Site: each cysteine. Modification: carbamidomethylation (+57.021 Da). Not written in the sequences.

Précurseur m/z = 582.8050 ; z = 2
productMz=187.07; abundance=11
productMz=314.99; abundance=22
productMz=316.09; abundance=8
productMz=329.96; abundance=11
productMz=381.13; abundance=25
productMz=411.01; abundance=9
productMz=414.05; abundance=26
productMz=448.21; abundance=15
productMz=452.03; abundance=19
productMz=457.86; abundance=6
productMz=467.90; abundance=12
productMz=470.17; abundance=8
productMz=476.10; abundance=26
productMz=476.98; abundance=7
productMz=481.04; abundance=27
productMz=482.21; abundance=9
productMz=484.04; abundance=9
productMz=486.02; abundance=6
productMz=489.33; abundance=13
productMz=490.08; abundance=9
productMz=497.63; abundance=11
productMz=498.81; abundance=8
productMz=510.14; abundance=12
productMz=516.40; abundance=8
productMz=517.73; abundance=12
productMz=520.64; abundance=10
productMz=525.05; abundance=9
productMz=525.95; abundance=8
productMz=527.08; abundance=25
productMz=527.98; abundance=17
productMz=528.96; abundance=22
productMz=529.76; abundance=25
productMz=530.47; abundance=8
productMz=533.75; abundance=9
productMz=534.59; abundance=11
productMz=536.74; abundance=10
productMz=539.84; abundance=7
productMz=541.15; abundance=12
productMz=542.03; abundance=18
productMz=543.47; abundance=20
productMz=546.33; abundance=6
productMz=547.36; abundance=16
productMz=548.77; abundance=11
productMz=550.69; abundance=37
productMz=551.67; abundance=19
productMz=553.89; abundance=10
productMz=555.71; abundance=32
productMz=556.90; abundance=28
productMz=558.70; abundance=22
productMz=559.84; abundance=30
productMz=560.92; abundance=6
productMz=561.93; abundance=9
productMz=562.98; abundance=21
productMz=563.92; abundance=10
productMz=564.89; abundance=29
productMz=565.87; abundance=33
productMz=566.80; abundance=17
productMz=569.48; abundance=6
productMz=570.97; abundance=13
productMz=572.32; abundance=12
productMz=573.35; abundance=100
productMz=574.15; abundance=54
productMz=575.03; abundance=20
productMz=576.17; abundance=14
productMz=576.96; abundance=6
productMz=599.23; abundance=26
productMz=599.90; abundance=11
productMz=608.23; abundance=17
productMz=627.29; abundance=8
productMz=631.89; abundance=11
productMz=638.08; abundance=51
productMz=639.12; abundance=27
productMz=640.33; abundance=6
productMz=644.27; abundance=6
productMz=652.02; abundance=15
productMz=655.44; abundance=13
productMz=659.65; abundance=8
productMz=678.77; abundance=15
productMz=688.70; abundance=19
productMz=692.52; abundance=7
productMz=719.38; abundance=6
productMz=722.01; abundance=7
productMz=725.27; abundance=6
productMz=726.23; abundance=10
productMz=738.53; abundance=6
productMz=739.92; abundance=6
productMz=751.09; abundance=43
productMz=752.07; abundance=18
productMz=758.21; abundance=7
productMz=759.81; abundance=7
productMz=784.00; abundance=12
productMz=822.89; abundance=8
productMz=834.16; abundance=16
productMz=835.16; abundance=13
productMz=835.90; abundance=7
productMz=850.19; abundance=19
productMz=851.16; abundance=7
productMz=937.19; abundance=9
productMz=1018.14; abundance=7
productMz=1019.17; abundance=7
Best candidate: DAQVLGEAPHK
Chance of being right: 0.99
Mods: none; Chemical formula: C50H81N15O17; Precursor error: +1.7 ppm; Matched intensity: 26%; Bonds covered: 7 of 10; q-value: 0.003; Order taken from the database: D1-A2, G6-E7, P9-H10
Peak assignments: 381.13 is y3 | 452.03 is y4 | 638.08 is y6 | 751.09 is y7 | 850.19 is y8 | 187.07 is b2 | 314.99 is b3 | 414.05 is b4 | 527.08 is b5 | 1018.14 is b10 | 573.35 is prec-18^2+ | 639.12 is y6 isotope | 752.07 is y7 isotope | 851.16 is y8 isotope

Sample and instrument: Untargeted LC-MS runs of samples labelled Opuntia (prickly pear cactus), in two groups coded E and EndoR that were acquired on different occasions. Digest: trypsin. The fragmentation method was CID. Fragment masses are of low resolution, good to about 0.5 m/z.